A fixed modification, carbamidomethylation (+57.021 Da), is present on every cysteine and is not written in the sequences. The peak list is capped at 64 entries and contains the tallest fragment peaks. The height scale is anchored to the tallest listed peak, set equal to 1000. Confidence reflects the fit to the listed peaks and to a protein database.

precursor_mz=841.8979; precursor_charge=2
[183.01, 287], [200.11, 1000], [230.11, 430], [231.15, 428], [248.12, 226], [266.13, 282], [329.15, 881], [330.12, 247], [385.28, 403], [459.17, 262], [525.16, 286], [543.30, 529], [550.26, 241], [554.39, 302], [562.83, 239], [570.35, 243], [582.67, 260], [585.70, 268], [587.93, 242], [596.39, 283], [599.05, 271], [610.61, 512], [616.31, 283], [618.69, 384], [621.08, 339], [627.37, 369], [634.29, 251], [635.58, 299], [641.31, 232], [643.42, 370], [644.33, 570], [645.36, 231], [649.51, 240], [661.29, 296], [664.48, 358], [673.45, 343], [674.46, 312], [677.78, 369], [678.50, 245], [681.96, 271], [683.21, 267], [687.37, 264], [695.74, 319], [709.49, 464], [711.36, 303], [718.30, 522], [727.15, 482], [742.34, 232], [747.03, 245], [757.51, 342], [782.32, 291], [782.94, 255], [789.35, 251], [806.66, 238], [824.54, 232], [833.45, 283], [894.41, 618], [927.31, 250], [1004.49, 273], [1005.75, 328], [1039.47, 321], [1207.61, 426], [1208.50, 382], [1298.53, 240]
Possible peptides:
  AQEFGQQHITGTHQT - 99%
Modifications: none
Calculated monoisotopic mass: 1681.7808 Da
Matched intensity: 39%
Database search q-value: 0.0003
Species: Solanum lycopersicum
Observed mass: 1681.781 Da
Fragment ions: b(2)+ = 200.11 | b(3)+ = 329.15 | y(8)+ = 894.41 | y(6)+ = 644.33 | y(5)+ = 543.30 | y(11)+ = 1207.61 | y(3)+ = 385.28 | y(11)+ iso1 = 1208.50 | y(12)++ = 677.78 | y(7)+ = 757.51 | b(9)+ = 1039.47 | b(6)+ = 661.29 | b(2)-NH3+ = 183.01 | y(9)-H2O+ = 1004.49 | b(4)-NH3+ = 459.17 | b(7)+ = 789.35 | b(12)+ = 1298.53 | y(14)++ = 806.66 | y(13)++ = 742.34 | y(6)+ iso1 = 645.36 | y(2)+ = 248.12

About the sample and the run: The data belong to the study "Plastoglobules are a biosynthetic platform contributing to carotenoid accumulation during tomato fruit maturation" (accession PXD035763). The sample under study is from Solanum lycopersicum. Plastoglobules were isolated from chloroplasts of mature green tomato fruit and chromoplasts of ripe red fruit. Their proteomes were compared to test whether chromoplast plastoglobules act as a carotenoid biosynthesis platform. Two independent biological replicates were analysed per plastid type. Recorded for this sample: strain: Micro-Tom; material: fruit plastoglobules. Proteins were proteolysed with trypsin. Note that the instrument was Orbitrap Exploris 480. Low-resolution MS/MS; allow 0.5 m/z on fragment masses.